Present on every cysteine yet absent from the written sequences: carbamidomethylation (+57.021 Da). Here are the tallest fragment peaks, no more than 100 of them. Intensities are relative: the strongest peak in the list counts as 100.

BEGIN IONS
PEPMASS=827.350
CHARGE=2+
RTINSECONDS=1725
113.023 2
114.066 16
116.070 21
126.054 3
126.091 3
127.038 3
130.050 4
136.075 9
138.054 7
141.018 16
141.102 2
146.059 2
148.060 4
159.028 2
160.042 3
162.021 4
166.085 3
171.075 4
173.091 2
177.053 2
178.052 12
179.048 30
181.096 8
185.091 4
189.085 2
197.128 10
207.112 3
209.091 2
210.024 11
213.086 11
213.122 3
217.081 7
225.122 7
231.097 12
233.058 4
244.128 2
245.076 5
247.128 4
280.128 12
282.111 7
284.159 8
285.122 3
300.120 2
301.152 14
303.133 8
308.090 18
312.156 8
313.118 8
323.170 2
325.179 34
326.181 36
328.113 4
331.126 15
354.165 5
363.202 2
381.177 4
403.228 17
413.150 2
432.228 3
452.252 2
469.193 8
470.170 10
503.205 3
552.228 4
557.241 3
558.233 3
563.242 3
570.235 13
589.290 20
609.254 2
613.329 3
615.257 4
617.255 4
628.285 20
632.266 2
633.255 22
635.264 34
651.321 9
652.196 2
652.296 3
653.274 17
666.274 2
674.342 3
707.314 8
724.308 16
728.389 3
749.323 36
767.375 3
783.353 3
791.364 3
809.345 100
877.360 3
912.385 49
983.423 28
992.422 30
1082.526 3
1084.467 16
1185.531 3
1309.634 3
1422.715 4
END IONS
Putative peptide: [-17.0265]-QLEDTTAYCGERVE (confident)
Formula: C68H104N18O28S | Explained intensity: 28% | Bonds covered: 11 of 13 | Protein: Myosin-binding protein C, slow-type (MYBPC1, Q00872) | Position in protein: 347-360 | Precursor neutral mass: 1652.685 Da
Peak assignments: 130.050 [y1-18]; 136.075 [imm. Y]; 148.060 [y1]; 197.128 [a2]; 207.112 [b2-18]; 225.122 [b2]; 247.128 [y2]; 354.165 [b3]; 403.228 [y3]; 469.193 [b4]; 503.205 [int(CGER)]; 552.228 [b5-18]; 570.235 [b5]; 589.290 [y5]; 653.274 [b6-18]; 724.308 [b7-18]; 749.323 [y6]; 912.385 [y7]; 983.423 [y8]; 1084.467 [y9]

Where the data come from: This sample is of Homo sapiens origin. The sample: material: urine; clinical group: healthy; extract: endogenous peptide fraction (ultrafiltrate); fraction: fraction 3-5; method: LC-MS/MS, Q Exactive. Fragmented using HCD.